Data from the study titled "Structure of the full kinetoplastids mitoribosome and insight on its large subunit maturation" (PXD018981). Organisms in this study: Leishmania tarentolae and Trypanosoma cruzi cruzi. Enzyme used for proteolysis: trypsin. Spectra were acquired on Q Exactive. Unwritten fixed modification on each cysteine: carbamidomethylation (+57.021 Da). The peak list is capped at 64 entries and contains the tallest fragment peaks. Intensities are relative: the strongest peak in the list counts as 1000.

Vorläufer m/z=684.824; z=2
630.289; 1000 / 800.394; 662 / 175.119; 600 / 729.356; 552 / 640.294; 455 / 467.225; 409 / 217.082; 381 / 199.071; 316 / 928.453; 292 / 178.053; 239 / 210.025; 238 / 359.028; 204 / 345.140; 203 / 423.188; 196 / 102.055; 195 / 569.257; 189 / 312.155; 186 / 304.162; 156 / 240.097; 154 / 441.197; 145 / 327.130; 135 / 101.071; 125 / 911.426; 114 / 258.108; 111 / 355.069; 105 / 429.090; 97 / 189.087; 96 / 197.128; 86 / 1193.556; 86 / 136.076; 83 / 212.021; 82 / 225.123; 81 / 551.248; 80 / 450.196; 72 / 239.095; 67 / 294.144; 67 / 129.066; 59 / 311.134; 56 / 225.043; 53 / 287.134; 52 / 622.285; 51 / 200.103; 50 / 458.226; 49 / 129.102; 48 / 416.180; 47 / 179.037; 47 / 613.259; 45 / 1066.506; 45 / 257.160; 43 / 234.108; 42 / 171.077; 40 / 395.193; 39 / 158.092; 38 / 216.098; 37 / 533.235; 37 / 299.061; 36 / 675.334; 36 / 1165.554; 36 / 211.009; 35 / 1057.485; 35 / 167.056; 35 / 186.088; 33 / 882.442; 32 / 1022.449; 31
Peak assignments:
y4 630.289
y6 800.394
y1 175.119
y5 729.356
b6 640.294
y3 467.225
int(SE) 217.082
int(SE-H2O) 199.071
y7 928.453
int(SEQ) 345.140
b4-H2O 423.188
imm. E 102.055
b5 569.257
b3 312.155
y2 304.162
int(EQ-H2O) 240.097
b4 441.197
int(SEQ-H2O) 327.130
imm. Q 101.071
y7-NH3 911.426
int(EQ) 258.108
int(SE-CO) 189.087
a2 197.128
imm. Y 136.076
b2 225.123
b5-H2O 551.248
y3-NH3 450.196
b3-H2O 294.144
y2-NH3 287.134
b6-H2O 622.285
int(QA) 200.103
int(LSEQ) 458.226
int(SEQA) 416.180
y4-NH3 613.259
y1-NH3 158.092
Sequence: [-17.0265]-QLSEQAVYYER - confident
Modified residues: cyclisation to pyroglutamate on the N-terminus; Chemical formula: C61H89N15O21; Intensity explained: 79%; Backbone bonds with an ion: 9 of 10; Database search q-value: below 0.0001; Protein match: Uncharacterized protein (LtaPh_2005600, A0A640KEI6); Residues: 356-366; Protein's organism: Leishmania tarentolae; Neutral mass: 1367.633 Da